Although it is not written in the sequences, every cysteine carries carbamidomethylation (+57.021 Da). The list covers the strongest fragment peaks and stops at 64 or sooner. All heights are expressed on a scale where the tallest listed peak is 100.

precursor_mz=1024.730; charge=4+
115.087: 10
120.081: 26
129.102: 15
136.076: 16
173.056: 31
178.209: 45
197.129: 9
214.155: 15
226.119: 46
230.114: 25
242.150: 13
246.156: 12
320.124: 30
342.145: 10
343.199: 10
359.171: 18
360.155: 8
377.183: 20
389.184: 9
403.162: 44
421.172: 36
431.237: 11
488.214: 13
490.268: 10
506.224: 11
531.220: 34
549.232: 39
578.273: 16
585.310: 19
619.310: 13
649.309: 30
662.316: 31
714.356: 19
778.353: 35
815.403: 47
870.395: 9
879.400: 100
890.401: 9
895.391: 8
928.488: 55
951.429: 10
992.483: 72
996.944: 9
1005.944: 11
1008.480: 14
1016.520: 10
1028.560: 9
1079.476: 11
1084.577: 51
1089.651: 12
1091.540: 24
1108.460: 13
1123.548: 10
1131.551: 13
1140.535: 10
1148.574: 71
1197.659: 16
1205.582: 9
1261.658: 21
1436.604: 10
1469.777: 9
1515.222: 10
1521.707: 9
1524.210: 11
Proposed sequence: no reliable match

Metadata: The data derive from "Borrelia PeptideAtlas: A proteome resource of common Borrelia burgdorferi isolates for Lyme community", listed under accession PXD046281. Sampled organism(s): Borreliella burgdorferi.